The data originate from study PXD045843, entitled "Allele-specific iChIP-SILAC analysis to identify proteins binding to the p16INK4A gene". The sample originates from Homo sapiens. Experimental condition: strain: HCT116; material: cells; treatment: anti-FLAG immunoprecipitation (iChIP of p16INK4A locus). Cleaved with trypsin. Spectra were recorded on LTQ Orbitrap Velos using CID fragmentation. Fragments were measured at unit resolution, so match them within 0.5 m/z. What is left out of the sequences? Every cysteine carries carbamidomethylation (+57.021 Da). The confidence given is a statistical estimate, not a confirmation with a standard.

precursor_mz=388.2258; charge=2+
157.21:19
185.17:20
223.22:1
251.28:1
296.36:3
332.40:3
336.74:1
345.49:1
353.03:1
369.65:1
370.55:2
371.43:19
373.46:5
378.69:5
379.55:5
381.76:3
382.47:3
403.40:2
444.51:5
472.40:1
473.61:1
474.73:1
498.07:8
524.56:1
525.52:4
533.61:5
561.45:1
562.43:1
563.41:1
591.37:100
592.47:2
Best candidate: AIFAGYK(+6.02) (strong)
Modified residues: a heavy SILAC label on K7 | Chemical formula: C32[13C]6H56N8O9 | Precursor error: -0.1 ppm | Intensity explained: 69% | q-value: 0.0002 | Taxon: Homo sapiens | Observed mass: 774.437 Da | Order taken from the database: A1-I2, G5-K7
Explained peaks:
157.21:19 a2
185.17:20 b2
223.22:1 unknown
251.28:1 unknown
296.36:3 y5^2
332.40:3 b3
336.74:1 unknown
345.49:1 unknown
353.03:1 unknown
369.65:1 unknown
370.55:2 unknown
371.43:19 unknown
373.46:5 y3
378.69:5 unknown
379.55:5 unknown
381.76:3 unknown
382.47:3 unknown
403.40:2 b4
444.51:5 y4
472.40:1 unknown
473.61:1 unknown
474.73:1 unknown
498.07:8 unknown
524.56:1 unknown
525.52:4 unknown
533.61:5 unknown
561.45:1 unknown
562.43:1 unknown
563.41:1 unknown
591.37:100 y5
592.47:2 y5 iso1